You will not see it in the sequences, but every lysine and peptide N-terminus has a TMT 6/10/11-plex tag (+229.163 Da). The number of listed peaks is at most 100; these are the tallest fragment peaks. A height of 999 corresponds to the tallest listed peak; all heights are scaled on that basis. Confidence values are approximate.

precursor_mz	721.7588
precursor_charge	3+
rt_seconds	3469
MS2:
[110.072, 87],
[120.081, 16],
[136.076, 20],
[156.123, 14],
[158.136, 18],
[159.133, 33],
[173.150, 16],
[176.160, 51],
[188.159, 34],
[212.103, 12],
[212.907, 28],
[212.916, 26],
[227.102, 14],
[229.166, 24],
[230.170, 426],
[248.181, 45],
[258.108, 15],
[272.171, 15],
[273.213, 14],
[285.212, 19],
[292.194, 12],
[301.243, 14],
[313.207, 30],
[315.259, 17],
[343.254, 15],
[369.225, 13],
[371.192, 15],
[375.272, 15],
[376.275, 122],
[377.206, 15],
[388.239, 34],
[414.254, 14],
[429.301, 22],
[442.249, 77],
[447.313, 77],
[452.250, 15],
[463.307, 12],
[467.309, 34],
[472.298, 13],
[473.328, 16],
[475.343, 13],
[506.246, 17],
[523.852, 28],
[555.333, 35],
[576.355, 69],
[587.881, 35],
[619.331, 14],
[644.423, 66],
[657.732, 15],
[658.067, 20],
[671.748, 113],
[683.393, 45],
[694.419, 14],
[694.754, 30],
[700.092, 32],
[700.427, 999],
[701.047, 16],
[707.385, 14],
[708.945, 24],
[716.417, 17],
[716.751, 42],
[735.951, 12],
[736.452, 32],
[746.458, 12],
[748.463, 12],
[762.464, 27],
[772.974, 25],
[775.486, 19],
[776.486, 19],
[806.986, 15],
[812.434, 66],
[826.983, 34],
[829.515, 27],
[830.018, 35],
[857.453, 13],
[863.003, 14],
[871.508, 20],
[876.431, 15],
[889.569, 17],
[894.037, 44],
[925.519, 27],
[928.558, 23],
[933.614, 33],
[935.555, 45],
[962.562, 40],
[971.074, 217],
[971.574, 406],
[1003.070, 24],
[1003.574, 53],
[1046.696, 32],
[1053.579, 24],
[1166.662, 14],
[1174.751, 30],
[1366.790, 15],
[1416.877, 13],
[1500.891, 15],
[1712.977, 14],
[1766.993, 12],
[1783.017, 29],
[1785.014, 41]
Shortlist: {"M[Oxidation]ELQEIQLKEAK": 0.50, "M[Oxidation]EIQEIQLKEAK": 0.50}
Assigned peaks (top candidate):
- 230.170: whole tag
- 371.192: internal ELQ
- 376.275: y1
- 377.206: b1
- 429.301: y2-18
- 442.249: b2-64
- 447.313: y2
- 467.309: y4^2
- 506.246: b2
- 523.852: y5^2
- 555.333: b3-64
- 576.355: y3
- 587.881: y6^2
- 619.331: b3
- 644.423: y7^2
- 683.393: b4-64
- 700.427: y8-17^2
- 708.945: y8^2
- 772.974: y9^2
- 812.434: b5-64
- 829.515: y10^2
- 830.018: y10^2 13C
- 876.431: b5
- 894.037: y11^2
- 925.519: b6-64
- 933.614: y4
- 1046.696: y5
- 1053.579: b7-64
- 1166.662: b8-64
- 1174.751: y6
- 1416.877: y8

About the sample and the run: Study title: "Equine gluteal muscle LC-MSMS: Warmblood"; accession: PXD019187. The material is from Equus caballus. Peptides were generated by digestion with trypsin. Acquisition was done on Q Exactive HF.